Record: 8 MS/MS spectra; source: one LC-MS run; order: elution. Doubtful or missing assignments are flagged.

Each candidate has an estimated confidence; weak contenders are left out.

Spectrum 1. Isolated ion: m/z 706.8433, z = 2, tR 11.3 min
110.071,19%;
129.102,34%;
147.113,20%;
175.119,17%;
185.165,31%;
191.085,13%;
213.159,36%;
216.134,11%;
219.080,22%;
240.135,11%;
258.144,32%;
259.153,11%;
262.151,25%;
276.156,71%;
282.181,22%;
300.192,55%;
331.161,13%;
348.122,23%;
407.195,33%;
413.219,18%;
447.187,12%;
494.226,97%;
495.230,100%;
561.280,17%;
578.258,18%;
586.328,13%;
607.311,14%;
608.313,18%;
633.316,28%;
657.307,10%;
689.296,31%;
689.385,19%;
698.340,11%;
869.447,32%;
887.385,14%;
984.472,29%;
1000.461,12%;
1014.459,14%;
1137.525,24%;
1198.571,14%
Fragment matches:
- 276.156: y2 +KE
- 413.219: y3 +H
- 1014.459: y8
- 657.307: y11^2 +GLE
- 607.311: b6
- 887.385: b8 +E(na)E
- 1000.461: b9 +I
- 1137.525: b10 +H
- 633.316: b11^2 +K
- 258.144: y2-H2O
- 129.102: a2
- 110.071: imm H
Call: VGLEAHEEIHKE with a sodium ion in place of a proton (+21.982 Da); the site is not settled
Estimated probability: 0.90
Precursor neutral mass: 1411.672 Da

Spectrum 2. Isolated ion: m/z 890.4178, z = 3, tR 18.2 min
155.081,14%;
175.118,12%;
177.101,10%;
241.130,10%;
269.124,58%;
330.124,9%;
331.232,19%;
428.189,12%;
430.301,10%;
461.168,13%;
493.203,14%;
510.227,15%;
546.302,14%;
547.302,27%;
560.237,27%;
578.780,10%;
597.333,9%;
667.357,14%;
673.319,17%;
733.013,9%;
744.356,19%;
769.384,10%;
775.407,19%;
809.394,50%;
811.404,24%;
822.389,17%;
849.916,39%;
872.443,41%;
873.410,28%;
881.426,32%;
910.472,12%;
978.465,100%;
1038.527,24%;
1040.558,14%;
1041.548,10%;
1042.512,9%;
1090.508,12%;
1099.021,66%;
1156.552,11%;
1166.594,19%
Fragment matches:
- 175.118: y1 +R
- 667.357: y7
- 811.404: y9 +GS
- 910.472: y10 +V
- 1038.527: y12 +GA
- 1166.594: y13 +Q
- 849.916: y19^2
- 978.465: y22^2 +P(ox)GS
- 1042.512: y24^2 +GA
- 1099.021: y25^2 +P(ox)
- 822.389: y28^3 +PGN
- 1090.508: y25-NH3^2
- 177.101: a2
- 269.124: int(PGN)
- 510.227: int(PGNP(ox)GA)
Call: GFPGNP(ox)GAP(ox)GSP(ox)GPAGHQGAVGSP(ox)GPAGPR
Estimated probability: 0.30
Alternative assignments: something else, probability 0.70
Precursor neutral mass: 2668.232 Da

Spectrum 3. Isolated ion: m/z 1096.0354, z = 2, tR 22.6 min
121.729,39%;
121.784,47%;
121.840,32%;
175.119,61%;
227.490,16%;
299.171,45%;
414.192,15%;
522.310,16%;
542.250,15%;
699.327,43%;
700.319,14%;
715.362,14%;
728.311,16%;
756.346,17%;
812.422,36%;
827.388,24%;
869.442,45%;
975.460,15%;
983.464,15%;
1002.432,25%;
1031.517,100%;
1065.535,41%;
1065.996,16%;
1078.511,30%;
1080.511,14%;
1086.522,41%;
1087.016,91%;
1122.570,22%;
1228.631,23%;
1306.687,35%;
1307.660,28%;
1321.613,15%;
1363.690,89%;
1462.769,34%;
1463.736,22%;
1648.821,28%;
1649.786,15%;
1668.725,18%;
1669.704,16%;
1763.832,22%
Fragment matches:
- 175.119: y1 +R
- 522.310: y4 +PHL
- 1228.631: y10
- 983.464: y16^2
- 1668.725: b14
- 1086.522: precursor-H2O^2
- 1087.016: precursor-NH3^2
Call: SHHGEEERPEFVAYPHLR via the M+1 peak
Estimated probability: 0.60
Alternative assignments: something else, probability 0.40
Precursor neutral mass: 2190.056 Da (M+1 peak)

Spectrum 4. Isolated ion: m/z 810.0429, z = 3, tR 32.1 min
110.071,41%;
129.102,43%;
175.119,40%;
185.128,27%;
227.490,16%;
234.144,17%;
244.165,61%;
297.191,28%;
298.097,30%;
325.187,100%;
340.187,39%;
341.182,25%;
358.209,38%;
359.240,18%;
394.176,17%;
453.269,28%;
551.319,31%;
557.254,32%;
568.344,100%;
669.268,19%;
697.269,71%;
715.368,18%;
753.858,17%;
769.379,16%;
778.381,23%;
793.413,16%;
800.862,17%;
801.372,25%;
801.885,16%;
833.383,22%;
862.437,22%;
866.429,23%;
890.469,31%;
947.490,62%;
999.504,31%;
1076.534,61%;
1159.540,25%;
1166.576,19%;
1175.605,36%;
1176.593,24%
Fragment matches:
- 175.119: y1 +R
- 359.240: y3 +AI
- 793.413: y7
- 890.469: y8 +P
- 947.490: y9 +G
- 1076.534: y10 +E
- 1175.605: y11 +V
- 866.429: y16^2
- 298.097: b2 +HC(cam)
- 697.269: b6
- 340.187: int(IPE)
- 557.254: int(PEDSK)
- 110.071: imm H
Call: HC(cam)NN(deam)GIPEDSKVEGPAFTDAIR
Estimated probability: 0.75
Alternative assignments: HC(cam)N(deam)NGIPEDSKVEGPAFTDAIR, probability 0.15
The peaks do not settle the modification site.
Precursor neutral mass: 2427.107 Da

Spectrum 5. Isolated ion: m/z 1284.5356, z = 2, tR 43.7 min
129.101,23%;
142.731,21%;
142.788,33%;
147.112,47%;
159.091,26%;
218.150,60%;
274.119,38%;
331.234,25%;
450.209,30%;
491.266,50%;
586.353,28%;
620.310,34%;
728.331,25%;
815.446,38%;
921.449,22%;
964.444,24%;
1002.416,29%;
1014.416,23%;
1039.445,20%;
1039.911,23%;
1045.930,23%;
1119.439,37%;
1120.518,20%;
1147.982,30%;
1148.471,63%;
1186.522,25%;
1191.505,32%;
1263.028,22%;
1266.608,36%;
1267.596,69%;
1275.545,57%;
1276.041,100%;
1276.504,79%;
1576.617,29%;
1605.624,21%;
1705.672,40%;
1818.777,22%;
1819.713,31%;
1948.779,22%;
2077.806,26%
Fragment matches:
- 147.112: y1 +K
- 218.150: y2 +A
- 331.234: y3 +I
- 491.266: y4 +C(cam)
- 620.310: y5 +E
- 964.444: y8 +NTE
- 1186.522: y10 +AE(na)
- 1576.617: y13 +C(cam)ET
- 1705.672: y14 +E
- 1818.777: y15 +I
- 1002.416: y18^2 +GGA
- 1045.930: y19^2 +S
- 1147.982: y21^2 +GF
- 1191.505: y22^2 +S
- 274.119: b2 +WS
- 1819.713: b17
- 1948.779: b18 +E
- 2077.806: b19 +E
- 129.101: y1-H2O
- 1275.545: precursor-H2O^2
- 1276.041: precursor-NH3^2
- 159.091: imm W
Call: WSGFSGGAIEC(cam)ETAENTEEC(cam)IAK with a sodium ion in place of a proton (+21.982 Da); the site is not settled
Estimated probability: 0.90
Precursor neutral mass: 2567.057 Da

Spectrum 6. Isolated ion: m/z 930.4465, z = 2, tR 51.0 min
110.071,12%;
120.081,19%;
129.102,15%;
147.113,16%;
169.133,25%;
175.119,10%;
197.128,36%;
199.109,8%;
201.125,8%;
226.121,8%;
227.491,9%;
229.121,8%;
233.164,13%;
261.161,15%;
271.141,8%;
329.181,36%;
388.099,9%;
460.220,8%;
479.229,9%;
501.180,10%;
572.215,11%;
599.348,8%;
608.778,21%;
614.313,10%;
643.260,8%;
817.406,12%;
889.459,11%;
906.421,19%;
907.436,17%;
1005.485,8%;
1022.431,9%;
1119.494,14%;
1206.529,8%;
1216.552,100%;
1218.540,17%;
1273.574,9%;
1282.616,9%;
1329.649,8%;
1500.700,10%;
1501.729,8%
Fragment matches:
- 147.113: y1 +K
- 906.421: y8
- 1005.485: y9 +V
- 817.406: y15^2
- 129.102: y1-H2O
- 460.220: b5-H2O
- 199.109: a2
- 120.081: imm F
Call: EPPPGMFVVPDTVDMTK
Estimated probability: 0.80
Alternative assignments: something else, probability 0.20
Precursor neutral mass: 1858.878 Da

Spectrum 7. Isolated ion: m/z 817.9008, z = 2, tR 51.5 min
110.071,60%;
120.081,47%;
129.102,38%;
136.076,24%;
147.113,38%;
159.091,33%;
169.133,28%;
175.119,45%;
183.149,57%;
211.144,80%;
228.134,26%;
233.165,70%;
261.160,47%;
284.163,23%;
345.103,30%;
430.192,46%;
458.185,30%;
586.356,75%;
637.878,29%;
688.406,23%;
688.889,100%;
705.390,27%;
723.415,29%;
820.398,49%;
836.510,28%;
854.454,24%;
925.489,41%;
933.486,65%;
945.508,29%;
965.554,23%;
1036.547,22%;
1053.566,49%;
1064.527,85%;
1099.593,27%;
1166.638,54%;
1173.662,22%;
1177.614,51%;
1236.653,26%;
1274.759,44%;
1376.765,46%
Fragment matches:
- 147.113: y1 +K
- 820.398: y8
- 933.486: y9 +I
- 1064.527: y10 +M
- 1177.614: y11 +L
- 345.103: b4
- 458.185: b5 +L
- 129.102: y1-H2O
- 430.192: a5
- 228.134: int(GGL)
Call: N(deam)DGGLLMIDSETAGIK
Estimated probability: 0.85
Alternative assignments: something else, probability 0.15
Precursor error: +0.1 ppm
Bond coverage: 6 of 15
Precursor neutral mass: 1633.787 Da

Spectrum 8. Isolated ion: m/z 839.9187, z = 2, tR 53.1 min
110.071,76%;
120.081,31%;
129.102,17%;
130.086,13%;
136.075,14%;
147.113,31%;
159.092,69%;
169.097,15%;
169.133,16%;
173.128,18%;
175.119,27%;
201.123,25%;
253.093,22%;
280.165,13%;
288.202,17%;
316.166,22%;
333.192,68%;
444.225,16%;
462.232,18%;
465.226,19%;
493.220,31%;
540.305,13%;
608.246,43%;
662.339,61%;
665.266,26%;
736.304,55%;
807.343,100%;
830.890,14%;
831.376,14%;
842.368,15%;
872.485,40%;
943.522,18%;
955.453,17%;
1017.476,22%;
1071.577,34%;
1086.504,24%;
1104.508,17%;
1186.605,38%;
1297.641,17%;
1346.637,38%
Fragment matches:
- 147.113: y1 +K
- 333.192: y2 +W
- 462.232: y3 +E
- 872.485: y7
- 943.522: y8 +A
- 1071.577: y10 +GA
- 1186.605: y11 +D
- 493.220: b4
- 608.246: b5 +D
- 665.266: b6 +G
- 736.304: b7 +A
- 807.343: b8 +A
- 1017.476: b10 +PI
- 1104.508: b11 +S
- 1346.637: b13 +LE
- 129.102: y1-H2O
- 130.086: y1-NH3
- 316.166: y2-NH3
- 444.225: y3-H2O
- 1086.504: b11-H2O
- 465.226: a4
- 169.097: int(AP)
- 173.128: int(IS-CO)
- 201.123: int(IS)
- 253.093: int(HD)
- 110.071: imm H
- 159.092: imm W
Call: C(pyrocam)LVHDGAAPISLEWK
Estimated probability: 0.70
Alternative assignments: something else, probability 0.30
Precursor neutral mass: 1677.823 Da

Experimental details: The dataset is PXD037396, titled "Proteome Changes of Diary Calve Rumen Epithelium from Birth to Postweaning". Biological source: Bos taurus. Peptides were produced with trypsin as the protease. Fragmentation was carried out by HCD, with Q Exactive HF as the instrument.